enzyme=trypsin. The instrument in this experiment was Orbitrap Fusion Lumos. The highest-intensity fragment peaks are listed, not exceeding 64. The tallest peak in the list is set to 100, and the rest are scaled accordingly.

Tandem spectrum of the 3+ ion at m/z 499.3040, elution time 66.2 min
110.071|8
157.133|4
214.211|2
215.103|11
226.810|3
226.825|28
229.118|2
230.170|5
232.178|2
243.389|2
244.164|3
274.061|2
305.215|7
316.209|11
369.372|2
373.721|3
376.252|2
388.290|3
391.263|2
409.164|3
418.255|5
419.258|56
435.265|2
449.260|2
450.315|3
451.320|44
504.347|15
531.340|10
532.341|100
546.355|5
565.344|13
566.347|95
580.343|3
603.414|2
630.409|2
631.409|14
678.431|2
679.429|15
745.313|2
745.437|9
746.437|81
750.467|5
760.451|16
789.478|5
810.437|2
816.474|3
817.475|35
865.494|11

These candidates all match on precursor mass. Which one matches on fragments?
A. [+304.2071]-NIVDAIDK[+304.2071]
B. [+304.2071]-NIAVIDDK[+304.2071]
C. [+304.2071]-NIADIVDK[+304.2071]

Answer: A ([+304.2071]-NIVDAIDK[+304.2071]).

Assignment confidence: near certain
Annotation: y1 = 451.320 | y2 = 566.347 | y3 = 679.429 | y4 = 750.467 | y5 = 865.494 | b1 = 419.258 | b2 = 532.341 | b3 = 631.409 | b4 = 746.437 | b5 = 817.475 | a1 = 391.263 | a2 = 504.347 | a3 = 603.414 | a5 = 789.478 | VD internal = 215.103 | ID internal = 229.118 | tag ion = 305.215